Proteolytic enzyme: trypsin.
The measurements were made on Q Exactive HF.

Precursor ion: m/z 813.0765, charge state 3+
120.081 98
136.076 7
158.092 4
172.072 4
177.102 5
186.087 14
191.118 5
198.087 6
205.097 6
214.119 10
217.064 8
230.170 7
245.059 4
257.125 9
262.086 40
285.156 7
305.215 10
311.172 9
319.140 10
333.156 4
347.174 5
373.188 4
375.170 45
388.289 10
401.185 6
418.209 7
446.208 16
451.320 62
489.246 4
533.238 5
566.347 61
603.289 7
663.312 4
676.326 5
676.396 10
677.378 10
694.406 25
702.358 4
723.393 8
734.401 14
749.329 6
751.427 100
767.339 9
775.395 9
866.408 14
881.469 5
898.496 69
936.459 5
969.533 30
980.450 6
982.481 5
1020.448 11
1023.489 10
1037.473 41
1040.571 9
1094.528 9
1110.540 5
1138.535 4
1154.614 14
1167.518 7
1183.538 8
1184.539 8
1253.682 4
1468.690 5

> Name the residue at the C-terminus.
K, lysine.

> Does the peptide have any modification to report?
Reportable modification: yes; oxidation on M1 and a TMTpro tag on K20.

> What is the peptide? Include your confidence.
M[+15.9949]NLASSFVNGFVNAAFGQDK[+304.2071] [confident]

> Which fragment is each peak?
120.081 immonium F, 158.092 int(NA-CO), 172.072 int(NG), 177.102 int(GF-CO), 186.087 int(NA), 198.087 b2-CH4SO, 205.097 int(GF), 214.119 int(VN), 245.059 b2-NH3, 257.125 int(NAA), 262.086 b2, 285.156 int(VNA), 305.215 cleaved tag, 311.172 b3-CH4SO, 319.140 int(NGF), 333.156 int(FGQ), 347.174 a3, 375.170 b3, 418.209 a4, 446.208 b4, 451.320 y1, 533.238 b5, 566.347 y2, 676.396 y3-H2O, 677.378 y3-NH3, 694.406 y3, 734.401 y4-NH3, 749.329 b7-H2O, 751.427 y4, 767.339 b7, 866.408 b8, 881.469 y5-NH3, 898.496 y5, 969.533 y6, 980.450 b9, 1020.448 b10-NH3, 1037.473 b10, 1040.571 y7, 1154.614 y8, 1167.518 b11-NH3, 1184.539 b11, 1253.682 y9, 1468.690 b14